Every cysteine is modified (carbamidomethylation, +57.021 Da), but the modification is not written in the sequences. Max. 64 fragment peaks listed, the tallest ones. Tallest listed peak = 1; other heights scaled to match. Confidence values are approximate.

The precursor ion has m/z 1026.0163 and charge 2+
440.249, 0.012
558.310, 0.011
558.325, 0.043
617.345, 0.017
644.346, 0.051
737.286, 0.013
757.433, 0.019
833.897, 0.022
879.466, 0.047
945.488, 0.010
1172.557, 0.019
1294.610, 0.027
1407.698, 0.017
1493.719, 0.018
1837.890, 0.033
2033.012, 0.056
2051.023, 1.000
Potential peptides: {"LTGICVIGENDPSHPNTVK": "90%"}
Mods: only the fixed ones; Formula: C87H143N25O30S; Error: +1.3 ppm; Share of listed intensity explained: 89%; Bonds covered: 5 of 18; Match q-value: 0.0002; Observed mass: 2050.018 Da
Ion assignments: [(558.325, "y5"), (644.346, "b6"), (757.433, "b7"), (833.897, "y15^2"), (879.466, "y8"), (1172.557, "b11"), (1294.610, "y12"), (1407.698, "y13"), (1493.719, "b14"), (2051.023, "precursor")]

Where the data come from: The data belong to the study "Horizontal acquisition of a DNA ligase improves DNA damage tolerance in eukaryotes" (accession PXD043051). Organism of origin: Adineta vaga. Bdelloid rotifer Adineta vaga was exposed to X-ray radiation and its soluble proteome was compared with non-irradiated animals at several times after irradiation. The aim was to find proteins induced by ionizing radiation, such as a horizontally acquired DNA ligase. Digested with trypsin. Acquisition instrument: timsTOF Pro.